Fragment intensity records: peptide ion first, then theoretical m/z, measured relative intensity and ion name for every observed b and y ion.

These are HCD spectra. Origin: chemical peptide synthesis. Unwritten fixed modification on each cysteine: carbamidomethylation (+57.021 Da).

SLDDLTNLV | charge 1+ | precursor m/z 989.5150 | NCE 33
201.123 71 b2
231.170 11 y2
316.150 39 b3
431.177 100 b4
446.261 3 y4
544.261 24 b5
645.309 21 b6
759.352 13 b7
872.436 24 b8

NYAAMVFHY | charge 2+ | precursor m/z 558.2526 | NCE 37
182.081 6 y1
278.114 31 b2
319.140 100 y2
349.151 25 b3
420.188 3 b4
466.208 33 y3
565.277 11 y4
650.297 1 b6
696.317 9 y5
767.354 13 y6
838.392 14 y7

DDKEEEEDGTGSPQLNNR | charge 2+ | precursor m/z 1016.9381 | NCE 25
175.119 12 y1
289.162 16 y2
359.156 11 b3
403.205 31 y3
488.199 29 b4
516.289 24 y4
617.241 28 b5
644.347 5 y5
741.400 100 y6
746.284 23 b6
828.432 19 y7
837.864 2 y15++
875.326 21 b7
885.454 48 y8
901.911 55 y16++
959.425 65 y17++
986.501 17 y9
990.353 73 b8
1043.523 88 y10
1047.375 6 b9
1148.423 14 b10
1158.550 31 y11
1205.444 6 b11
1287.592 24 y12
1292.476 24 b12
1389.529 1 b13
1416.635 17 y13
1517.587 5 b14
1545.678 15 y14
1630.672 5 b15
1674.720 10 y15
1744.714 2 b16
1858.757 2 b17

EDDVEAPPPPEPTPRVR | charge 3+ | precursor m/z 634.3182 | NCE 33
175.119 3 y1
245.077 5 b2
360.104 20 b3
363.224 5 y6++
459.172 5 b4
476.272 11 y8++
524.799 64 y9++
527.341 2 y4
573.325 55 y10++
588.215 2 b5
621.851 100 y11++
657.370 26 y12++
659.252 2 b6
721.891 27 y13++
725.442 10 y6
771.425 4 y14++
828.939 2 y15++
951.537 10 y8
1048.590 18 y9
1145.643 7 y10

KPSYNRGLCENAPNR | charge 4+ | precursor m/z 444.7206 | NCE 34
157.097 2 b3++
175.119 22 y1
193.611 14 y3++
226.155 8 b2
229.130 4 y4++
289.162 24 y2
373.701 2 b6++
386.215 100 y3
402.212 5 b7++
457.252 15 y4
458.754 31 b8++
538.769 29 b9++
571.295 6 y5
590.293 2 b5
603.290 20 b10++
660.312 19 b11++

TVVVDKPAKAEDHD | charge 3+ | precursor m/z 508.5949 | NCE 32
134.045 2 y1
201.123 52 b2
271.104 15 y2
300.192 7 b3
386.131 6 y3
441.701 10 y8++
505.749 26 y9++
515.173 3 y4
563.262 23 y10++
586.210 8 y5
612.796 39 y11++
662.331 100 y12++
711.865 4 y13++
714.305 4 y6
785.342 4 y7
882.395 51 y8
1010.490 2 y9
1125.517 6 y10

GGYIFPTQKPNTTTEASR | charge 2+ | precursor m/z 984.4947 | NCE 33
175.119 8 y1
262.151 2 y2
278.114 64 b3
333.188 8 y3
391.198 22 b4
462.231 2 y4
538.266 4 b5
552.786 6 y10++
563.278 3 y5
616.815 1 y11++
635.319 2 b6
664.326 3 y6
667.339 5 y12++
715.865 38 y13++
765.374 4 y7
789.400 23 y14++
845.942 3 y15++
879.417 3 y8
927.473 1 y16++
976.469 100 y9
1104.564 20 y10
1232.623 8 y11
1333.671 11 y12
1430.723 90 y13
1577.792 20 y14
1690.876 1 y15

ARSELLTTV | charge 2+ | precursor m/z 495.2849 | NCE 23
118.086 21 y1
219.134 89 y2
320.182 21 y3
335.698 4 b6++
386.222 10 b7++
433.266 2 y4
436.745 6 b8++
444.220 4 b4
557.304 20 b5
670.388 81 b6
771.436 100 b7
872.484 40 b8

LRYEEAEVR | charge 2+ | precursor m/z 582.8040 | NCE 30
175.119 29 y1
270.192 7 b2
274.187 100 y2
403.230 1 y3
446.214 2 b7++
474.267 13 y4
526.262 4 y8++
562.298 10 b4
603.310 12 y5
691.341 15 b5
732.352 8 y6
762.378 8 b6
891.421 99 b7
895.416 34 y7
990.489 12 b8

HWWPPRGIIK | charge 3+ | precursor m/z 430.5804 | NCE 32
147.113 87 y1
260.197 39 y2
324.146 100 b2
390.758 50 y7++
430.302 64 y4
459.230 19 b7++
483.798 24 y8++
510.225 29 b3
515.772 57 b8++
572.314 14 b9++
586.404 6 y5
683.456 28 y6
780.509 100 y7
966.588 5 y8
1030.537 9 b8

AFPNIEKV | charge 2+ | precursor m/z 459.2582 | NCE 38
118.086 89 y1
219.113 28 b2
246.181 100 y2
350.205 36 y6++
375.224 42 y3
488.308 29 y4
602.351 49 y5
699.404 48 y6

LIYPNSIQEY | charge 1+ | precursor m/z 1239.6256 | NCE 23
390.239 2 b3
439.182 3 y3
601.334 4 b5
688.366 10 b6
801.451 35 b7
850.394 100 y7
929.509 18 b8
1013.457 61 y8
1058.552 32 b9

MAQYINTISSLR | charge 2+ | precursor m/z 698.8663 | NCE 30
175.119 8 y1
203.085 15 b2
288.203 3 y2
331.143 53 b3
375.235 8 y3
462.267 30 y4
494.207 20 b4
575.351 18 y5
597.828 2 y10++
607.291 4 b5
676.399 23 y6
790.442 100 y7
903.526 76 y8
1066.589 74 y9
1194.648 14 y10
1265.685 6 y11

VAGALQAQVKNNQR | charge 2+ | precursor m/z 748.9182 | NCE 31
171.113 10 b2
175.119 22 y1
228.134 23 b3
299.171 45 b4
303.178 10 y2
412.255 20 b5
417.220 22 y3
531.263 38 y4
540.314 14 b6
543.294 23 y9++
599.836 35 y10++
611.351 13 b7
635.355 14 y11++
659.358 58 y5
663.865 48 y12++
699.384 44 y13++
739.410 15 b8
758.427 40 y6
838.478 10 b9
886.485 49 y7
957.522 100 y8
1085.581 63 y9
1198.665 19 y10
1269.702 6 y11
1326.724 10 y12